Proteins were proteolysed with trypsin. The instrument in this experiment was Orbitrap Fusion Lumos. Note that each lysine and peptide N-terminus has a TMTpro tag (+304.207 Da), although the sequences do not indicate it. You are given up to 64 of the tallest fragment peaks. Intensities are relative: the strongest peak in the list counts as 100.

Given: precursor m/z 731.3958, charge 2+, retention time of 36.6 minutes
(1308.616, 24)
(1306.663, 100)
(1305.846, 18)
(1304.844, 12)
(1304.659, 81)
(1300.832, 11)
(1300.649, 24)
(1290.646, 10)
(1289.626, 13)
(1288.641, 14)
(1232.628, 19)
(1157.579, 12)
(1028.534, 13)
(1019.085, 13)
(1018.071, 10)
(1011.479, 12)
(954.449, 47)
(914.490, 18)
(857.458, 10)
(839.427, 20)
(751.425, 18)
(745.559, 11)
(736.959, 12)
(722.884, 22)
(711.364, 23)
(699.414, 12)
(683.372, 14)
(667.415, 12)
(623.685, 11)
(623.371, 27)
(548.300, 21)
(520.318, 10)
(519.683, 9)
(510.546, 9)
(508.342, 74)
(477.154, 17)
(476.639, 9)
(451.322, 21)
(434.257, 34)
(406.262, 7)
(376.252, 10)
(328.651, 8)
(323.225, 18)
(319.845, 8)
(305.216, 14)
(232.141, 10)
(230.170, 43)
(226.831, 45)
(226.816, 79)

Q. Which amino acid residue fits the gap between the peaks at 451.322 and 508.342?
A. A residue mass of 57.021, that of glycine (G), matches the observed gap of 57.020.

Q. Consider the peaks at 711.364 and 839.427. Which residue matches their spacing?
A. Taking the difference yields 128.063, in agreement with glutamine (Q), residue mass 128.059.

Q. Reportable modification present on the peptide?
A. Yep: deamidation on N5.

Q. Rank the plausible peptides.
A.
#1 ENYQN[Deamidated]GK [confident]

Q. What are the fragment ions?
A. {"y1 +K": 451.322, "y2 +G": 508.342, "y3 +N[Deamidated]": 623.371, "y4 +Q": 751.425, "y5 +Y": 914.490, "y6 +N": 1028.534, "b1 +E": 434.257, "b2 +N": 548.300, "b3 +Y": 711.364, "b4 +Q": 839.427, "b5 +N[Deamidated]": 954.449, "b6 +G": 1011.479, "a1": 406.262, "a3": 683.372, "parent-NH3^2": 722.884, "tag ion": 305.216}

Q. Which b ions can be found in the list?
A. b1, b2, b3, b4, b5 and b6.

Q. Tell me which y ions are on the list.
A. y1, y2, y3, y4, y5 and y6.

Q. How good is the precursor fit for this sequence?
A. The error is +1.0 ppm relative to the theoretical m/z of 731.3951.

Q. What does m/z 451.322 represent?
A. m/z 451.322, ion y1, the last residue (K), charge 1+.